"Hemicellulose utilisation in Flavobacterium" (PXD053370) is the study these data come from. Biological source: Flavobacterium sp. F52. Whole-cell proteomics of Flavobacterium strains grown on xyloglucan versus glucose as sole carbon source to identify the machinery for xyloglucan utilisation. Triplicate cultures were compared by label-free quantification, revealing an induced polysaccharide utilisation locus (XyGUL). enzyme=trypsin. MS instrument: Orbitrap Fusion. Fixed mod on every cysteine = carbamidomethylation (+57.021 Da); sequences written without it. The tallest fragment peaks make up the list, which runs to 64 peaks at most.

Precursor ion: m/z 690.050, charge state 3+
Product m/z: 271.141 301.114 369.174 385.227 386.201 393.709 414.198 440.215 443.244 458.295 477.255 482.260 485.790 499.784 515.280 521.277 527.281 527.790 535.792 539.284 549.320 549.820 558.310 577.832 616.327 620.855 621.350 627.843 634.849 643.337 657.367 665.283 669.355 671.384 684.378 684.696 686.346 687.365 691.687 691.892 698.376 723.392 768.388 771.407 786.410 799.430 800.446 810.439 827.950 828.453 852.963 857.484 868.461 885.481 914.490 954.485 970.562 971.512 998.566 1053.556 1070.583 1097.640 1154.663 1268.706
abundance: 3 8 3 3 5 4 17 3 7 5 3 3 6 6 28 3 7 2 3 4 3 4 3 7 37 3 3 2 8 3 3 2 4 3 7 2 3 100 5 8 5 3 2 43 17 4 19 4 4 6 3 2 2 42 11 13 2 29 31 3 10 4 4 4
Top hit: AKFPQIDVVVGNIATPEAAK - 0.90
Mods: none | Chemical formula: C94H154N24O28 | Theoretical neutral mass: 2067.1364 Da | Share of listed intensity explained: 55% | Measured neutral mass: 2067.128 Da | Order not shown by the fragments: A1-V9, P16-K20
Fragment assignments:
m/z 271.141: VGN internal
m/z 369.174: PEAA internal
m/z 477.255: y10-H2O²⁺
m/z 499.784: b9²⁺
m/z 515.280: y5
m/z 527.281: y11-NH3²⁺
m/z 535.792: y11²⁺
m/z 549.320: b10²⁺
m/z 577.832: b11²⁺
m/z 616.327: y6
m/z 634.849: b12²⁺
m/z 669.355: y7-H2O
m/z 684.378: precursor-NH3³⁺
m/z 687.365: y7
m/z 852.963: y17-NH3²⁺
m/z 914.490: y9
m/z 954.485: y10-NH3
m/z 971.512: y10
m/z 998.566: b9
m/z 1053.556: y11-NH3
m/z 1070.583: y11
m/z 1097.640: b10
m/z 1154.663: b11
m/z 1268.706: b12